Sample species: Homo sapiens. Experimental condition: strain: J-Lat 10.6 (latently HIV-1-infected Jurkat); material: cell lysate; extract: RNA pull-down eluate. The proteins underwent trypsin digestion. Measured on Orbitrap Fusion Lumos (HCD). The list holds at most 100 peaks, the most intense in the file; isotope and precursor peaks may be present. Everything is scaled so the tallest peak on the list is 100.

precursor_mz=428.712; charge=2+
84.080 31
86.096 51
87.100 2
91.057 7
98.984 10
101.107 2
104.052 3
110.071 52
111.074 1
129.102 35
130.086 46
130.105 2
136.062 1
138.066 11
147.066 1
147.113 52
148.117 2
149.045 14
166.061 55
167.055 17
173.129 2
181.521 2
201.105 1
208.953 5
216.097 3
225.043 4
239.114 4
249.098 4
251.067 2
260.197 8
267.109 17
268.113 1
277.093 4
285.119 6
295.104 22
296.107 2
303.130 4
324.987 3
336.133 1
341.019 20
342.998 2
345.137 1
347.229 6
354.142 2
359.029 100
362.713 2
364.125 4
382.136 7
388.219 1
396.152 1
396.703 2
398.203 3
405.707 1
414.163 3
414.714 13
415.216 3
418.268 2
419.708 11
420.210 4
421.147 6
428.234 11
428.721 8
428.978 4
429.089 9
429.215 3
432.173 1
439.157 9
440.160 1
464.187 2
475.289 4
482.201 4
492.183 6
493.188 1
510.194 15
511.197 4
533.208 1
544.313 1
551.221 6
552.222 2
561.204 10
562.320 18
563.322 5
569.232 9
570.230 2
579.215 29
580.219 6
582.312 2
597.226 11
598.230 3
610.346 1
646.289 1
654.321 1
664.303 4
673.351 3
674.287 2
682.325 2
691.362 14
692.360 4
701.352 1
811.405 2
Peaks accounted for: 147.113 (y1); 260.197 (y2); 347.229 (y3); 418.268 (y4); 475.289 (y5); 562.320 (y6); 691.362 (y7); 166.061 (b1); 295.104 (b2); 382.136 (b3); 439.157 (b4); 510.194 (b5); 597.226 (b6); 129.102 (y1-H2O); 130.086 (y1-NH3); 544.313 (y6-H2O); 673.351 (y7-H2O); 277.093 (b2-H2O); 364.125 (b3-H2O); 421.147 (b4-H2O); 492.183 (b5-H2O); 579.215 (b6-H2O); 138.066 (a1); 267.109 (a2); 354.142 (a3); 482.201 (a5); 569.232 (a6); 419.708 (p-H2O++); 216.097 (int. SGA); 303.130 (int. SGAS); 84.080 (immonium K-NH3); 86.096 (immonium L/I); 101.107 (immonium K); 110.071 (immonium H); 87.100 (immonium L/I isotope); 111.074 (immonium H isotope); 130.105 (y1-H2O isotope); 148.117 (y1 isotope); 268.113 (a2 isotope); 296.107 (b2 isotope); 420.210 (p-H2O++ isotope); 440.160 (b4 isotope); 493.188 (b5-H2O isotope); 511.197 (b5 isotope); 563.322 (y6 isotope); 570.230 (a6 isotope); 580.219 (b6-H2O isotope); 598.230 (b6 isotope); 692.360 (y7 isotope)
First choice: [Formyl]-HESGASIK
Reliability: 90%
Other candidates: none found
Mods: formylation on the N-terminus; Elemental formula: C35H57N11O14; Calculated mass: 855.4086 Da; Bonds covered: 7 of 7; Protein: Heterogeneous nuclear ribonucleoprotein K (HNRNPK, P61978); Residues: 415-422; Observed mass: 855.409 Da